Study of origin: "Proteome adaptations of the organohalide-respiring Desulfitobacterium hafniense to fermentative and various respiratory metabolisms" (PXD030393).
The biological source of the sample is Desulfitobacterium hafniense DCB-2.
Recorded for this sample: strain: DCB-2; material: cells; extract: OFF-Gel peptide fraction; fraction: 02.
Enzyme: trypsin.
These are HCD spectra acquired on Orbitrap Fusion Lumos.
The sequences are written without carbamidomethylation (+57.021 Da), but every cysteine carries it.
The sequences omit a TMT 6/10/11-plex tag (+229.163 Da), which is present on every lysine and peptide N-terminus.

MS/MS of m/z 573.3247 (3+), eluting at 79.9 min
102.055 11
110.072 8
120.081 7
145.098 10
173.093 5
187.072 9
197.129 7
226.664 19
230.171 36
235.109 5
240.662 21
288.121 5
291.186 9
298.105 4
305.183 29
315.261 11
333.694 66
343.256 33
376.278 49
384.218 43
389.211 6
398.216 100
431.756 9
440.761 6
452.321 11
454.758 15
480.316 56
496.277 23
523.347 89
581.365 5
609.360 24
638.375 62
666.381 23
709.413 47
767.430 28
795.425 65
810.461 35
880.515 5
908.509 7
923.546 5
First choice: LHEGELTADFK
Conf.: very high, 99%
Mods: only the fixed ones
Calculated mass: 1716.9452 Da
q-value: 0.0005
Protein: Rubrerythrin (Dhaf_2235, B8FSQ7)
Order taken from the database: none
Matched peaks:
* 376.28 = y1
* 523.35 = y2
* 638.38 = y3
* 709.41 = y4
* 810.46 = y5
* 923.55 = y6
* 343.26 = b1
* 480.32 = b2
* 240.66 = b2^2
* 609.36 = b3
* 305.18 = b3^2
* 666.38 = b4
* 333.69 = b4^2
* 795.43 = b5
* 398.22 = b5^2
* 908.51 = b6
* 454.76 = b6^2
* 389.21 = b5-H2O^2
* 496.28 = b7-H2O^2
* 315.26 = a1
* 452.32 = a2
* 581.37 = a3
* 767.43 = a5
* 880.52 = a6
* 145.10 = int(TA-CO)
* 173.09 = int(TA)
* 187.07 = int(EG)
* 288.12 = int(TAD)
* 102.06 = imm E
* 110.07 = imm H
* 120.08 = imm F
* 230.17 = intact tag